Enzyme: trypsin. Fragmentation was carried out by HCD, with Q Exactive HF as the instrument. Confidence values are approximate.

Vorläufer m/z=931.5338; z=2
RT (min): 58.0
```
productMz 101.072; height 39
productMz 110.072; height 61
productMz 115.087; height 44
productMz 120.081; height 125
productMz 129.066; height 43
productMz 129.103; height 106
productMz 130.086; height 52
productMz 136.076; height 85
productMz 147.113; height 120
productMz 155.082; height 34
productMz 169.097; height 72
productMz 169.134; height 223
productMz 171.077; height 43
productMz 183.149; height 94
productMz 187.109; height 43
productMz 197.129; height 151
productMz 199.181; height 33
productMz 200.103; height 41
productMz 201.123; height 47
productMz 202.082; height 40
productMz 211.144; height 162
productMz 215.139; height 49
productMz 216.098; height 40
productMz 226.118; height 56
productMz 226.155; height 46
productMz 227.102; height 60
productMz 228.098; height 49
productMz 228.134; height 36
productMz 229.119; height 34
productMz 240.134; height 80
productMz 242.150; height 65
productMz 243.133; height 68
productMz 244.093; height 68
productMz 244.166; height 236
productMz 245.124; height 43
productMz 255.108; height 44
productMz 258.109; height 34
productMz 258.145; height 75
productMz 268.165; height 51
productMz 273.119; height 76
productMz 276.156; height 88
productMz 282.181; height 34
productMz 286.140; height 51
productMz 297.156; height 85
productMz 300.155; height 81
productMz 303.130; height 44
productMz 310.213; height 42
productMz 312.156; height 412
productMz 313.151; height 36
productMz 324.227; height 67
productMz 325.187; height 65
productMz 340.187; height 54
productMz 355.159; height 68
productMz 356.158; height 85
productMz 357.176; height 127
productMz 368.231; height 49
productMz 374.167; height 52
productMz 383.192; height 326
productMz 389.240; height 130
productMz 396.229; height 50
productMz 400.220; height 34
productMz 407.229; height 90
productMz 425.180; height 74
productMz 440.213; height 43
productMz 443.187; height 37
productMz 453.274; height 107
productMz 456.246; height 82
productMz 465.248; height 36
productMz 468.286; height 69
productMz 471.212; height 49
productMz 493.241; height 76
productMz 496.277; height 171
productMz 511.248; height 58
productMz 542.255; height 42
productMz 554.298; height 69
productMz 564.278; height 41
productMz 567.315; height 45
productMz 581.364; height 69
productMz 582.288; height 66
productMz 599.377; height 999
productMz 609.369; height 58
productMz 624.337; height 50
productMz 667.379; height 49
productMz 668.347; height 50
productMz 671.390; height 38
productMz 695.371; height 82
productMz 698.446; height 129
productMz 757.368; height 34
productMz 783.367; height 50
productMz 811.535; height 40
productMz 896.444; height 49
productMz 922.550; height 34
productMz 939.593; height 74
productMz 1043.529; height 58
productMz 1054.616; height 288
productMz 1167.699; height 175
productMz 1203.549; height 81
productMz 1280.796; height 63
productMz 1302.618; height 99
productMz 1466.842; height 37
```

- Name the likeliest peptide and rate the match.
  AGAPVDALIN(deam)QIVPLLEK
Estimated probability: 0.99

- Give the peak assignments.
  101.072 a2 | 129.066 b2 | 129.103 y1-H2O | 130.086 y1-NH3 | 147.113 y1 | 200.103 b3 | 226.118 int(GAP) | 258.145 y2-H2O | 268.165 int(APV) | 276.156 y2 | 286.140 int(VDA) | 297.156 b4 | 300.155 int(DAL) | 310.213 int(IVP) | 312.156 int(PVD) | 324.227 int(PLL) | 325.187 int(GAPV) | 357.176 int(IN(deam)Q) | 368.231 a5 | 383.192 int(APVD) | 389.240 y3 | 396.229 b5 | 453.274 int(PLLE) | 456.246 int(N(deam)QIV) | 493.241 b6-H2O | 496.277 int(PVDAL) | 511.248 b6 | 554.298 a7 | 564.278 b7-H2O | 581.364 y5-H2O | 582.288 b7 | 599.377 y5 | 667.379 a8 | 695.371 b8 | 698.446 y6 | 811.535 y7 | 939.593 y8 | 1054.616 y9 | 1167.699 y10 | 1466.842 y13

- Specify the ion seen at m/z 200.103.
  For m/z 200.103, the assignment is b3: the first 3 residues (AGA), charge 1+.